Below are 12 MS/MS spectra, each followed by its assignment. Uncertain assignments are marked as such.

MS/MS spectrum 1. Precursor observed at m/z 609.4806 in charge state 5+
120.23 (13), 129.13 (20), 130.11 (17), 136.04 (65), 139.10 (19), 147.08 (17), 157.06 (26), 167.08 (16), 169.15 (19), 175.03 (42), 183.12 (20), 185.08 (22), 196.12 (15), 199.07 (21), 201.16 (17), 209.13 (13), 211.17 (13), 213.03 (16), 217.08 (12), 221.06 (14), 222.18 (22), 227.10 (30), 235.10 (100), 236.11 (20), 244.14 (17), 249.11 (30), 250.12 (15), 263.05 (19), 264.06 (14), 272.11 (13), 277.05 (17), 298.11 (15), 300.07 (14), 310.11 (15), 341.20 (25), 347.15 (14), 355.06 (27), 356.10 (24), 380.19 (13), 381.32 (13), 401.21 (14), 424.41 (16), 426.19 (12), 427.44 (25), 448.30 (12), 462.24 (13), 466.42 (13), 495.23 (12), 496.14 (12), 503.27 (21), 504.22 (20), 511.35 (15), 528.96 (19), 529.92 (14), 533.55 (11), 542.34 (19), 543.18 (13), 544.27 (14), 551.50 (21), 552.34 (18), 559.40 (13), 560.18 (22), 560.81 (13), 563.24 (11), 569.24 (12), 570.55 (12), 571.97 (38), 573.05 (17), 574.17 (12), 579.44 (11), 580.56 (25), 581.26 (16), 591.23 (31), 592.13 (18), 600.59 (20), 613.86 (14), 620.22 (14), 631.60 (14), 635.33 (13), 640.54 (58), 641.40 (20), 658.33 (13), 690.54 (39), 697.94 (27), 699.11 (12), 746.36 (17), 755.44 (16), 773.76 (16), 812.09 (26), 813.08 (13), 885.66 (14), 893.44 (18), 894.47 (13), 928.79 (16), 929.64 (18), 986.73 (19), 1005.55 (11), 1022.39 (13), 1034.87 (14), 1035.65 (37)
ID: DFYLATS[Phospho]PPDSFLDDHHLTRPHPER
Confidence: leaning
Could also be: DFYLAT[Phospho]SPPDSFLDDHHLTRPHPER [doubtful]
Same sequence; the site is what is uncertain.
Annotation, taking the likeliest candidate:
  175.03 y1
  401.21 y3
  635.33 y5
  1005.55 y8
  571.97 y9++
  640.54 y10++
  755.44 y12++
  885.66 y14++
  986.73 y16++
  690.54 y17+++
  263.05 b2
  426.19 b3
  235.10 a2
  120.23 immonium F
  136.04 immonium Y

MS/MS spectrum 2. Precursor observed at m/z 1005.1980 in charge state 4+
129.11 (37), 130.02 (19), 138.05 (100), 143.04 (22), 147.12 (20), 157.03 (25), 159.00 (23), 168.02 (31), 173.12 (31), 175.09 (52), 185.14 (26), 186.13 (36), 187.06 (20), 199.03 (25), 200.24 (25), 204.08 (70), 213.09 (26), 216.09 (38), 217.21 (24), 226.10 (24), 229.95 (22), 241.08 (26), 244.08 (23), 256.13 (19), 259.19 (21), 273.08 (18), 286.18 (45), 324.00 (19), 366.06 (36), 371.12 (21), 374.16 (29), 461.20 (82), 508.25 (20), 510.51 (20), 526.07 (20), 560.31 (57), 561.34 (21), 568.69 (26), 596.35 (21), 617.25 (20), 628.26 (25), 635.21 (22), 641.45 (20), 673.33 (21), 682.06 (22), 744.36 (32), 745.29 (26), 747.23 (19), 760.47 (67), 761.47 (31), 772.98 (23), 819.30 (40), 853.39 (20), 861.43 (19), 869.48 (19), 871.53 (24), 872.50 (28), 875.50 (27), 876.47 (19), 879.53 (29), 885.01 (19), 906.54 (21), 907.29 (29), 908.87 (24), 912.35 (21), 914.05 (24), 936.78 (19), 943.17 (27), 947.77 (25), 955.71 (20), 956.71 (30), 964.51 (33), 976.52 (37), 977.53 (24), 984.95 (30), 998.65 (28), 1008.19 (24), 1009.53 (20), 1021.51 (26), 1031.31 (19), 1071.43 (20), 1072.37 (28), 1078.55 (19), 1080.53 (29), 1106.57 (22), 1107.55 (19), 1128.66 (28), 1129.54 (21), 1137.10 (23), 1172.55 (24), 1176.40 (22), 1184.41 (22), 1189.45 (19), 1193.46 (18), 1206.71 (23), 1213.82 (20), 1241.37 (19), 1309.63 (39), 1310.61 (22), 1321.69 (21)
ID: TGGIGDSRPPSFHPHASGGS[Phospho]QENLDNDTETDSLVSAQR selected as M+1
Confidence: tentative
Could also be: TGGIGDSRPPSFHPHAS[Phospho]GGSQENLDNDTETDSLVSAQR selected as M+1 [tentative]
Same sequence; the site is what is uncertain.
Annotation, taking the likeliest candidate:
  175.09 y1
  374.16 y3
  461.20 y4
  560.31 y5
  673.33 y6
  760.47 y7
  875.50 y8
  976.52 y9
  1206.71 y11
  1321.69 y12
  159.00 b2
  216.09 b3
  744.36 b8
  1172.55 b12
  1309.63 b13
  286.18 y2-NH3
  1128.66 b23-H3PO4++
  561.34 y5 13C
  761.47 y7 13C
  876.47 y8 13C
  977.53 y9 13C
  1310.61 b13 13C

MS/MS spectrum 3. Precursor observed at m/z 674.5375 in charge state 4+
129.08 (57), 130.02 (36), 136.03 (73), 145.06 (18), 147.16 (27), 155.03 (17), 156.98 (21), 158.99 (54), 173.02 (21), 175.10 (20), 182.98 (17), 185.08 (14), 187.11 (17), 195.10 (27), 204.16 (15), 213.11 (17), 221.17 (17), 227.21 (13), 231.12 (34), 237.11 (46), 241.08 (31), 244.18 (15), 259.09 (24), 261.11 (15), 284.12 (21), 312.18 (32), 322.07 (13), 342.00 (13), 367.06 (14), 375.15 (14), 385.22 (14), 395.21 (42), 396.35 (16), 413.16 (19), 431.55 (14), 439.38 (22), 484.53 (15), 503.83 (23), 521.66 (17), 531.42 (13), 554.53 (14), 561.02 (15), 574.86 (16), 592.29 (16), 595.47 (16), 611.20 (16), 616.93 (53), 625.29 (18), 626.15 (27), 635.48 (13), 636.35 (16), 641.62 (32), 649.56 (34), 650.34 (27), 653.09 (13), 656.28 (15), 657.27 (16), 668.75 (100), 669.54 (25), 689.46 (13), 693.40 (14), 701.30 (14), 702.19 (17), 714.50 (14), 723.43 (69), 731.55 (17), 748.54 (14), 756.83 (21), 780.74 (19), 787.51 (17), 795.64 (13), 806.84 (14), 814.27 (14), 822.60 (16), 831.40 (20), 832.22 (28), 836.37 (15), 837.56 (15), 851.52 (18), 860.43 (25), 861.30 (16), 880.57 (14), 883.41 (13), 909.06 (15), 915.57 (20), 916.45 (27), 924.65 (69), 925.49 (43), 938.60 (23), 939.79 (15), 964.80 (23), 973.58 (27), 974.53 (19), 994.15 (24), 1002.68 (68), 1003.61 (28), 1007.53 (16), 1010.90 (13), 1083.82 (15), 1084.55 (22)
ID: EEATYGVWAERDS[Phospho]DEERPSFGGK
Confidence: confident
Could also be: none in contention
Mods: phosphorylation on S13; Calculated monoisotopic mass: 2694.1235 Da
Annotation:
  147.16 y1
  204.16 y2
  261.11 y3
  592.29 y6
  748.54 y7
  880.57 y15++
  973.58 y16++
  649.56 y16+++
  259.09 b2
  1007.53 b9
  129.08 y1-H2O
  924.65 y16-H3PO4++
  1002.68 y18-H3PO4++
  241.08 b2-H2O
  312.18 b3-H2O
  413.16 b4-H2O
  231.12 a2
  702.19 y12++ or b17+++
  136.03 immonium Y
  158.99 immonium W

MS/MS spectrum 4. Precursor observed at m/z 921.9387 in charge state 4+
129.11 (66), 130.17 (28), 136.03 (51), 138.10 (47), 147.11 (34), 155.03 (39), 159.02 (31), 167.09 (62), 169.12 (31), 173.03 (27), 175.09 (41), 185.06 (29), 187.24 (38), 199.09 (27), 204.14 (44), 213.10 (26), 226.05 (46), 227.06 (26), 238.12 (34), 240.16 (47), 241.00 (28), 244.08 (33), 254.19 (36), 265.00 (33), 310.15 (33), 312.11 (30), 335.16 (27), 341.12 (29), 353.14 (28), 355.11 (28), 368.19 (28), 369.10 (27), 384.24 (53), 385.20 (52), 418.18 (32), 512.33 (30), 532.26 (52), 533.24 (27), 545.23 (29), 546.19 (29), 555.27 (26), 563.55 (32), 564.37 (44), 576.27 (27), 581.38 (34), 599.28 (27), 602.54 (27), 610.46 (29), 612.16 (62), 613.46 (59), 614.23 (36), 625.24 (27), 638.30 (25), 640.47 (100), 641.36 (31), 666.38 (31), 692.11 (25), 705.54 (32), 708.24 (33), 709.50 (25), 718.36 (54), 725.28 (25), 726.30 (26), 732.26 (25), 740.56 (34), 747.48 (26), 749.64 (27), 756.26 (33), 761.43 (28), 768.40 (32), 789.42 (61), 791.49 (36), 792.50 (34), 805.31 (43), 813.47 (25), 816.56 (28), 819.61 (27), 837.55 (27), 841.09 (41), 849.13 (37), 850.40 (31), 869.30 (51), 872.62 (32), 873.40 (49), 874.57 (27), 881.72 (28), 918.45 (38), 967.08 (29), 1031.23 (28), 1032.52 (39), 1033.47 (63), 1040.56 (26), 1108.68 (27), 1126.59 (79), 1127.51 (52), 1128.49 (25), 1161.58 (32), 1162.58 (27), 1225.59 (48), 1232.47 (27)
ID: no reliable match

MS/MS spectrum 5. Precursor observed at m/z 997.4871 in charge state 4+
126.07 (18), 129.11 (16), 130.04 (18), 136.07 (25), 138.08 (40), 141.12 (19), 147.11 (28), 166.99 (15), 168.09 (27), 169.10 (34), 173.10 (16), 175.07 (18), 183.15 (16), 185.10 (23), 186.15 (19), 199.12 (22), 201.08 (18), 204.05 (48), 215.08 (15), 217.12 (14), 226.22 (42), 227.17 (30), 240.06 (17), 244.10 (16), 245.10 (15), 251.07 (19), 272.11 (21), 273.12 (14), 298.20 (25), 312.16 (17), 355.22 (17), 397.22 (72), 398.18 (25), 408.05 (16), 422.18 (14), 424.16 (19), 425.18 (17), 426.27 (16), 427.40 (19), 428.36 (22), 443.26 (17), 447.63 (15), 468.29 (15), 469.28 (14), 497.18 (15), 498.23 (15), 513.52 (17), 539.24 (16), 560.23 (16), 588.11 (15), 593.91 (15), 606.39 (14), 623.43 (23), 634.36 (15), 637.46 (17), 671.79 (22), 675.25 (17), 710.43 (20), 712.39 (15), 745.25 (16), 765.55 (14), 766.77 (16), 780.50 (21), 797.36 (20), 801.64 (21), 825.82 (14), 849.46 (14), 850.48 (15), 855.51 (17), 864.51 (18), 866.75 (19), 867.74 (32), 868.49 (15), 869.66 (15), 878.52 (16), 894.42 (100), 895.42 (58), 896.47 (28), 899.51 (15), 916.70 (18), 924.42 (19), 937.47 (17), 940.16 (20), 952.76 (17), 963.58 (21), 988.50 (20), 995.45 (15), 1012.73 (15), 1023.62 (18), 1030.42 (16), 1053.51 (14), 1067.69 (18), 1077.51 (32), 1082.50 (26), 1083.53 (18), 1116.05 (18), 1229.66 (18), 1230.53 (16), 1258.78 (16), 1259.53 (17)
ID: unknown

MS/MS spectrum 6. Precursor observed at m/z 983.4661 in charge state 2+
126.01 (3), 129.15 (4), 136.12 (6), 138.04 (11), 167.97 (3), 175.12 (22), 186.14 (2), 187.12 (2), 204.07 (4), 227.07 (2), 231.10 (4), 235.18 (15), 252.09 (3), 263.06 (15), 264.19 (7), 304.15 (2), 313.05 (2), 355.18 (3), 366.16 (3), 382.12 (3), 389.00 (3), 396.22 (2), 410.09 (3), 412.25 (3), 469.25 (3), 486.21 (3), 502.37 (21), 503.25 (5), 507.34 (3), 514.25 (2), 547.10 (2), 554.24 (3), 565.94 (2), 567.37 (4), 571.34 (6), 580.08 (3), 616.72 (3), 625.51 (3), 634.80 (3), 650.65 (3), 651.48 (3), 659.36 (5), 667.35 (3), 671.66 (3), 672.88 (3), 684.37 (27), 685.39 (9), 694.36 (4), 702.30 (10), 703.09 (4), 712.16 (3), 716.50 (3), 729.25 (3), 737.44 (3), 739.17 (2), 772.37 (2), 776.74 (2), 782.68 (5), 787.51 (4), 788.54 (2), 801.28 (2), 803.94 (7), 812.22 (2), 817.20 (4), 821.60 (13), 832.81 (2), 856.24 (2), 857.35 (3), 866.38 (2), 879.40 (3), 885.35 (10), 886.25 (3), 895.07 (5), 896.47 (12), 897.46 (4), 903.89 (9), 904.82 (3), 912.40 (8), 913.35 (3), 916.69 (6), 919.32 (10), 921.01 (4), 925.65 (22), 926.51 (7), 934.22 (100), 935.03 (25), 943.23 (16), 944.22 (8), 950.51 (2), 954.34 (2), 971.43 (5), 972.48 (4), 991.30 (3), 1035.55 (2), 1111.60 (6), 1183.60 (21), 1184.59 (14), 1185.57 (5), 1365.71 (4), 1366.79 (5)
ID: unidentified

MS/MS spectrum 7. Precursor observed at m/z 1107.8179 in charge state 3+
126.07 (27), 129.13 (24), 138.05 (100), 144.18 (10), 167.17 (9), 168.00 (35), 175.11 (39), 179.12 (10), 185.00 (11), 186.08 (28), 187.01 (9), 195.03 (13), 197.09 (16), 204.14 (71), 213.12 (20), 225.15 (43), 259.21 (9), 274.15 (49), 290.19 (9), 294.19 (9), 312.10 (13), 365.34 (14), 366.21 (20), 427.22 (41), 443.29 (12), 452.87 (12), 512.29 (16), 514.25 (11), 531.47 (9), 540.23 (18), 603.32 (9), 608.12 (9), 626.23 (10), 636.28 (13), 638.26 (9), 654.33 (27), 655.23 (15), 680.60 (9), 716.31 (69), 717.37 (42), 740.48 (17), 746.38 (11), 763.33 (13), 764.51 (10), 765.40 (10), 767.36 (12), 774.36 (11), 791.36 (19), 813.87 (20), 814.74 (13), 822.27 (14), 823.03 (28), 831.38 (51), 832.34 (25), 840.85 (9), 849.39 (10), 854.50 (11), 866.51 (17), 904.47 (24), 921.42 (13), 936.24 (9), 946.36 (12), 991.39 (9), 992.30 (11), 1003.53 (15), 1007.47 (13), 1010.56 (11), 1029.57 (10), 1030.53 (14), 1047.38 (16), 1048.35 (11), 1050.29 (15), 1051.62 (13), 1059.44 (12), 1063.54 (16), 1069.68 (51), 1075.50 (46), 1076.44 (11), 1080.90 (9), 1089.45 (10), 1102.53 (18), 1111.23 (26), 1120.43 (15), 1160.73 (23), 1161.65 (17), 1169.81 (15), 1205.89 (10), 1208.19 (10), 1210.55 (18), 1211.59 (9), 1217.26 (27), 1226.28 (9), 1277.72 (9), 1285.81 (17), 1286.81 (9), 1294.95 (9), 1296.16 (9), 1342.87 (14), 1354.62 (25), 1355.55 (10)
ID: HSSDINHLVTQGRES[Phospho]PEGSYTDDANQEVR
Confidence: leaning
Could also be: HSSDINHLVT[Phospho]QGRESPEGSYTDDANQEVR [doubtful]
Same sequence; the site is what is uncertain.
Annotation, taking the likeliest candidate:
  175.11 y1
  274.15 y2
  716.31 y6
  831.38 y7
  946.36 y8
  1210.55 y10
  1354.62 y12
  225.15 b2
  312.10 b3
  427.22 b4
  540.23 b5
  654.33 b6
  791.36 b7
  904.47 b8
  452.87 b8++
  1003.53 b9
  514.25 y4-NH3
  1030.53 y9-NH3
  1217.26 y22-H3PO4++
  1285.81 y23-H3PO4++
  294.19 b3-H2O
  636.28 b6-H2O
  1007.47 b19-H3PO4++
  197.09 a2
  512.29 a5
  1075.50 p-H3PO4+++
  655.23 b6 13C
  832.34 y7 13C
  1211.59 y10 13C
  1355.55 y12 13C

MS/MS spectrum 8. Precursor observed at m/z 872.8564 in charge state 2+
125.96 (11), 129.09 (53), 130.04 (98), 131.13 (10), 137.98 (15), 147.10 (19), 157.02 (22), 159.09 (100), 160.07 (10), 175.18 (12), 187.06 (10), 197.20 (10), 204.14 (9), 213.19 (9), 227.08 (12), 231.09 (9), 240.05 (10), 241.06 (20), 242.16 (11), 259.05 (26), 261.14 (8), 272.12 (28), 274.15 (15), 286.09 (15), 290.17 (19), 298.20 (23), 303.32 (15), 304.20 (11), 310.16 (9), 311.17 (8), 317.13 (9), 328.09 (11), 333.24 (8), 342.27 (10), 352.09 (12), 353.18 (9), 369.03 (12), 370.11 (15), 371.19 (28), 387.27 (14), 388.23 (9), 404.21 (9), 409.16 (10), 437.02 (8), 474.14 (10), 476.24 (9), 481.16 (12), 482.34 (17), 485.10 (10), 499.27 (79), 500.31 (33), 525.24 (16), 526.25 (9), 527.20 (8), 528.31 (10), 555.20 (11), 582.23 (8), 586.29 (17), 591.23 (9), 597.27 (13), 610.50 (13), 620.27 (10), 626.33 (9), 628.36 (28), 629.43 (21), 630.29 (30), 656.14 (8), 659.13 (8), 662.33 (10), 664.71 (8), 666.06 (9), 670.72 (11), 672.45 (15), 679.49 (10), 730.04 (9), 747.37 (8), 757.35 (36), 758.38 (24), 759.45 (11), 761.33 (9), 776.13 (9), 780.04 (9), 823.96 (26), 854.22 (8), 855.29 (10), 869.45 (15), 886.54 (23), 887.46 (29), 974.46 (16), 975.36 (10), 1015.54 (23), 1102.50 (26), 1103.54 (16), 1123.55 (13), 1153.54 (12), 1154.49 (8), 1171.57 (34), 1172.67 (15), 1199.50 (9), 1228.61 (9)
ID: SSDWS[Phospho]SEEEEPVRK
Confidence: fairly confident
Could also be: SSDWSS[Phospho]EEEEPVRK [doubtful]
Same sequence; the site is what is uncertain.
Mods: phosphorylation on S5; Calculated monoisotopic mass: 1743.6989 Da
Annotation, taking the likeliest candidate:
  303.32 y2
  499.27 y4
  628.36 y5
  757.35 y6
  886.54 y7
  1015.54 y8
  1102.50 y9
  175.18 b2
  290.17 b3
  476.24 b4
  129.09 y1-H2O
  130.04 y1-NH3
  482.34 y4-NH3
  869.45 y7-NH3
  1171.57 y10-H3PO4
  157.02 b2-H2O
  272.12 b3-H2O
  761.33 b7-H3PO4
  147.10 y1 or a2
  823.96 p-H3PO4++
  159.09 immonium W
  500.31 y4 13C
  1103.54 y9 13C
  1172.67 y10-H3PO4 13C

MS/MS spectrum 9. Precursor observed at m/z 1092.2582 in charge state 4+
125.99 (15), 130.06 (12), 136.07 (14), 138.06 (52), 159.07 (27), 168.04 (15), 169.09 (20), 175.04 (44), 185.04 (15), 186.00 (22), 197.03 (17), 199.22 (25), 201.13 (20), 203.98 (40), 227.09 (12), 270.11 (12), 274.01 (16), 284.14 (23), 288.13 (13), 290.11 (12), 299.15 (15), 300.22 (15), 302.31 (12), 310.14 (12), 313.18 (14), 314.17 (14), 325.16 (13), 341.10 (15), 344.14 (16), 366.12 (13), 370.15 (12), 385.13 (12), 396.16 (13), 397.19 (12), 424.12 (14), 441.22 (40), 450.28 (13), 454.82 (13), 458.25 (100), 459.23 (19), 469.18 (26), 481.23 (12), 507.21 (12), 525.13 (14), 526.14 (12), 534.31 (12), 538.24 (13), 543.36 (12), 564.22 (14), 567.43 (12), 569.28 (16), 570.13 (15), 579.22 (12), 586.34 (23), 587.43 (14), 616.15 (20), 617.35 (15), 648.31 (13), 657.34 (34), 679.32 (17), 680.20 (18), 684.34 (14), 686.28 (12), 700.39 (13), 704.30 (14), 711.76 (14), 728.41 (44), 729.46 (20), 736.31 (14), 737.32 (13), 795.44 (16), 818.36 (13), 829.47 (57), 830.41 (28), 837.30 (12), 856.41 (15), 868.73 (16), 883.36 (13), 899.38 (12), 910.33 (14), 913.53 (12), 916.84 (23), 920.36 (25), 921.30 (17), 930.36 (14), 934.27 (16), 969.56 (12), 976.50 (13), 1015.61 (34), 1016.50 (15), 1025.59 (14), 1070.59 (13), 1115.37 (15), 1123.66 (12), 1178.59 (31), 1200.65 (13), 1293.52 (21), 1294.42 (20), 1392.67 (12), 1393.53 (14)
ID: unidentified

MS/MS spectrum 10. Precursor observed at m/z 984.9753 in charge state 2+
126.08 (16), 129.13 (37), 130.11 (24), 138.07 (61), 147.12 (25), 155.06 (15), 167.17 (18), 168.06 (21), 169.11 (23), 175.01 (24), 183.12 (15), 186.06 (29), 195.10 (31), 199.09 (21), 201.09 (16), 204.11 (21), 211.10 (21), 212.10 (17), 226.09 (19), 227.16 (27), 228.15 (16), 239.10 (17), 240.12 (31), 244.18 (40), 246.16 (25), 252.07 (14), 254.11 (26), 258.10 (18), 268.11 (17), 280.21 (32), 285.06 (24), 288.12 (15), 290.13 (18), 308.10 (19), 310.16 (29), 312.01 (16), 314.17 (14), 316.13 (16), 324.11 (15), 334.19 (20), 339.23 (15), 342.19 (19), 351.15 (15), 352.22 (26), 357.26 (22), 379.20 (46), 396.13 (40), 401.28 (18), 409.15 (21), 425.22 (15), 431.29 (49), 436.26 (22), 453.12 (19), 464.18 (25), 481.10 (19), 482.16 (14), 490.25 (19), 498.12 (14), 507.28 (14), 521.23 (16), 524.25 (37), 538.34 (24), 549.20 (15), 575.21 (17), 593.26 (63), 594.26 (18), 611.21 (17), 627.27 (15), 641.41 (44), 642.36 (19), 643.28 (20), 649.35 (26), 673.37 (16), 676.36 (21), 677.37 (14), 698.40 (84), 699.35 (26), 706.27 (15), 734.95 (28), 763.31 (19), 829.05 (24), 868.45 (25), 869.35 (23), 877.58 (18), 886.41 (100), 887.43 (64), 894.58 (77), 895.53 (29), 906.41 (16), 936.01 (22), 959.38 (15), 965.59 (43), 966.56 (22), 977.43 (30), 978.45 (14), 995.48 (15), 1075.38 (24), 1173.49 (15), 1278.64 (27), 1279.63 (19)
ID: LTHGDS[Phospho]PSEAPVGPLGQVK
Confidence: leaning
Could also be: LTHGDSPS[Phospho]EAPVGPLGQVK [doubtful]
Same sequence; the site is what is uncertain.
Annotation, taking the likeliest candidate:
  147.12 y1
  246.16 y2
  431.29 y4
  641.41 y6
  698.40 y7
  894.58 y9
  965.59 y10
  1278.64 y13
  352.22 b3
  409.15 b4
  524.25 b5
  1075.38 b10
  129.13 y1-H2O
  357.26 y3-NH3
  334.19 b3-H2O
  593.26 b6-H3PO4
  906.41 b9-H3PO4
  977.43 b10-H3PO4
  1173.49 b12-H3PO4
  324.11 a3
  936.01 p-H3PO4++
  594.26 b6-H3PO4 13C
  642.36 y6 13C
  699.35 y7 13C
  895.53 y9 13C
  966.56 y10 13C
  978.45 b10-H3PO4 13C
  1279.63 y13 13C

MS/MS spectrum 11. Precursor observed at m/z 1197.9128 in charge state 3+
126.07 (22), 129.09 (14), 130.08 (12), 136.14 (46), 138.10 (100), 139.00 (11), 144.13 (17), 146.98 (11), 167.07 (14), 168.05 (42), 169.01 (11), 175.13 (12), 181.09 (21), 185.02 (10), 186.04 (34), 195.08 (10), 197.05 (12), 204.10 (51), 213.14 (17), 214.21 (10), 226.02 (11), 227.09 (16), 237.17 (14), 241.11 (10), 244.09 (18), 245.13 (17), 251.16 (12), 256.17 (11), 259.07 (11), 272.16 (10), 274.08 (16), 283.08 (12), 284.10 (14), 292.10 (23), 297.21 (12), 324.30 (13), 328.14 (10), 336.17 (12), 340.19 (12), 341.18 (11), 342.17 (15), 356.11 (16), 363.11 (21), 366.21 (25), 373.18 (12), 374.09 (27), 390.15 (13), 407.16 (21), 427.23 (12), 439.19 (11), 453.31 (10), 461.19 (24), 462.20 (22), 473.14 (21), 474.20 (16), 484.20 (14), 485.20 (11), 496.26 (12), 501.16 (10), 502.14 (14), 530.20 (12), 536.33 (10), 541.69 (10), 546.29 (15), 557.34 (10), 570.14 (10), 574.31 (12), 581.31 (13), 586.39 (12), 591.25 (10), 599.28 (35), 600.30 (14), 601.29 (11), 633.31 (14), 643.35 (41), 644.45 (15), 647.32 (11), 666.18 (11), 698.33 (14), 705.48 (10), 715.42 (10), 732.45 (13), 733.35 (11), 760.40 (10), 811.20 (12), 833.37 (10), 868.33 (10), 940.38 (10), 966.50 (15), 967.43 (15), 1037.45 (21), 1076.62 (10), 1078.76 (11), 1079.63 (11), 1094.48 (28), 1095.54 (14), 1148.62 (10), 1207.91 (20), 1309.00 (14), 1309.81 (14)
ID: YQDEEVLPPEHIS[Phospho]PQVTNEVLGPELVHVSEK
Confidence: leaning
Could also be: YQDEEVLPPEHISPQVT[Phospho]NEVLGPELVHVSEK [doubtful]
Same sequence; the site is what is uncertain.
Annotation, taking the likeliest candidate:
  146.98 y1
  363.11 y3
  462.20 y4
  599.28 y5
  698.33 y6
  940.38 y8
  1037.45 y9
  1309.81 y23++
  292.10 b2
  407.16 b3
  204.10 b3++
  129.09 y1-H2O
  259.07 y2-NH3
  581.31 y5-H2O
  274.08 b2-H2O
  760.40 b13-H3PO4++
  1094.48 y10 or b19-H3PO4++
  136.14 immonium Y
  600.30 y5 13C

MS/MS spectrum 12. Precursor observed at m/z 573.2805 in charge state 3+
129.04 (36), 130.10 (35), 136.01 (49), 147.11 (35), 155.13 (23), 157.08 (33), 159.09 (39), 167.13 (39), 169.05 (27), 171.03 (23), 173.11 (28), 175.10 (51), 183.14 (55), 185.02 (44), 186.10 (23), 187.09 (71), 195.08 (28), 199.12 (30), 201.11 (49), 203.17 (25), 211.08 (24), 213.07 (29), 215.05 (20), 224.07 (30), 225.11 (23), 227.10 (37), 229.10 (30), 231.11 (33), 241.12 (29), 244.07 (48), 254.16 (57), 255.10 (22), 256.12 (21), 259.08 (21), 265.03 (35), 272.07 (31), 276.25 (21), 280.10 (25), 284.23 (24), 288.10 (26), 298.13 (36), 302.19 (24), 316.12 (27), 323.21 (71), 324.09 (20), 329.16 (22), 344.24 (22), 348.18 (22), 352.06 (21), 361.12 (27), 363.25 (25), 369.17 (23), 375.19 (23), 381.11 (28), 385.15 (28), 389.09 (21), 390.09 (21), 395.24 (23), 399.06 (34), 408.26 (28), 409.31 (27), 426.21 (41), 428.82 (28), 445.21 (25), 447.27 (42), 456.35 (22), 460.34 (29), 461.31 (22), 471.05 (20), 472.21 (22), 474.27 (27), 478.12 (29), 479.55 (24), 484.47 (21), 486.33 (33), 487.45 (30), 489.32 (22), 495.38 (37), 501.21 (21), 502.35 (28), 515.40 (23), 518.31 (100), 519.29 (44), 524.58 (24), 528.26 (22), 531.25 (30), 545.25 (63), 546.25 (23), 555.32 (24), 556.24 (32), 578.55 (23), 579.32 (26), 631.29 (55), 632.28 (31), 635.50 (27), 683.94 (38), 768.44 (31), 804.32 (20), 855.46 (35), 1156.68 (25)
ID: SPS[Phospho]PISTLSHLAGSAGR
Confidence: tentative
Could also be: S[Phospho]PSPISTLSHLAGSAGR [doubtful]
Same sequence; the site is what is uncertain.
Annotation, taking the likeliest candidate:
  175.10 y1
  447.27 y5
  224.07 y5++
  518.31 y6
  631.29 y7
  768.44 y8
  855.46 y9
  1156.68 y12
  635.50 y13++
  683.94 y14++
  185.02 b2
  352.06 b3
  501.21 y6-NH3
  167.13 b2-H2O
  254.16 b3-H3PO4
  495.38 b10-H3PO4++
  157.08 a2 or y1-H2O
  519.29 y6 13C

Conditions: Sample organism: Mus musculus. Which instrument? Orbitrap Fusion Lumos. Fragment m/z values are accurate only to about 0.5.